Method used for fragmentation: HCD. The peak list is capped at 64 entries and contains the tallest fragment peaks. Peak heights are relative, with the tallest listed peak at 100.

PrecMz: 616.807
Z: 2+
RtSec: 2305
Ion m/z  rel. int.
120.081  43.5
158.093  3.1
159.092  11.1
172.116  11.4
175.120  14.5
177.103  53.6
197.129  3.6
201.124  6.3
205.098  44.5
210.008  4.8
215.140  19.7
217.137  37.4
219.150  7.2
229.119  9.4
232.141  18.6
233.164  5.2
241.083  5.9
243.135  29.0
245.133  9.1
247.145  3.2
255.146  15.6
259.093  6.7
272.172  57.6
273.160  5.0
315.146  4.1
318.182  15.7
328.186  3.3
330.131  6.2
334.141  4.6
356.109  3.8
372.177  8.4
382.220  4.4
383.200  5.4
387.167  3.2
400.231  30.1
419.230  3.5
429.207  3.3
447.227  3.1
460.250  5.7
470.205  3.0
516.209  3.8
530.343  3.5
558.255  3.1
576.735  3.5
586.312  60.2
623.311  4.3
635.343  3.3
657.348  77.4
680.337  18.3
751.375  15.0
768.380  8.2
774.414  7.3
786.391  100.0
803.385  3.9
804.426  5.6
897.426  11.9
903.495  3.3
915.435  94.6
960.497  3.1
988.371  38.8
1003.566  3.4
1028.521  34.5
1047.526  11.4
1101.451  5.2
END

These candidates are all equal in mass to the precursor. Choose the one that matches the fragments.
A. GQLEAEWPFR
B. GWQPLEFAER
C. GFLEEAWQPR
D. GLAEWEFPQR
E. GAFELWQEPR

(C)
Series b and y, matched ions: 2 for A, 1 for B, 11 for C, 2 for D and 2 for E.

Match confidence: 99%
Identified fragments:
* 120.081 = Imm-F
* 158.093 = y1-17
* 159.092 = Imm-W
* 175.120 = y1
* 177.103 = a2
* 205.098 = b2
* 215.140 = internal-LE-28
* 241.083 = internal-EE-18
* 243.135 = internal-LE
* 255.146 = y2-17
* 259.093 = internal-EE
* 272.172 = y2
* 315.146 = internal-WQ
* 318.182 = b3
* 330.131 = internal-EEA
* 372.177 = internal-LEE
* 382.220 = y3-18
* 387.167 = internal-EAW
* 400.231 = y3
* 419.230 = a4
* 447.227 = b4
* 516.209 = internal-EEAW
* 558.255 = b5-18
* 586.312 = y4
* 657.348 = y5
* 768.380 = y6-18
* 786.391 = y6
* 897.426 = y7-18
* 915.435 = y7
* 1028.521 = y8